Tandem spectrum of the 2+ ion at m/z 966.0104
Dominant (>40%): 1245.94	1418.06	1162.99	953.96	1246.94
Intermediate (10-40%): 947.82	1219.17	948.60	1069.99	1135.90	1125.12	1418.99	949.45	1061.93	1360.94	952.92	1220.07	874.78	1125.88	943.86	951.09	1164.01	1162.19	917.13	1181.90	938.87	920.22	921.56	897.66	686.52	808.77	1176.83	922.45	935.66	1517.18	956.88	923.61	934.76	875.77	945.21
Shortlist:
1) TDVVVGDPSPTLLSFLDR (prob. 0.90)
Modified residues: none; Monoisotopic mass: 1930.0048 Da; Intensity explained: 34%; Bonds covered: 7 of 17; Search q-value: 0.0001; Order not shown by the fragments: T1-V3, P8-S9, P10-L12, L13-R18
What each peak is: 1061.93 -> y9, 1245.94 -> y11, 1360.94 -> y12, 1418.06 -> y13, 1517.18 -> y14, 808.77 -> y15++, 686.52 -> b7, 1181.90 -> b12, 1246.94 -> y11 isotope, 1418.99 -> y13 isotope

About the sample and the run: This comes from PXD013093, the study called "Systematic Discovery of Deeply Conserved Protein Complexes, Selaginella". The sample material stems from Selaginella moellendorffii. Native extract in Tris/NaCl/NP40 buffer; SEC or triple-column ion exchange (PolyWax, PolyWax, PolyCAT) HPLC fractionation; SP3 or ultrafiltration buffer exchange, reduction/alkylation, trypsin digest, C18 desalting; 75 min data-dependent LC-MS/MS on Orbitrap Fusion/Lumos. Experimental condition: run type: fraction series; material: green tissue; extract: native protein extract, size exclusion chromatography; fraction: SEC fraction 20. Protein digestion was performed with trypsin. The measurements were made on Orbitrap Fusion Lumos. Fragment m/z values are accurate only to about 0.5.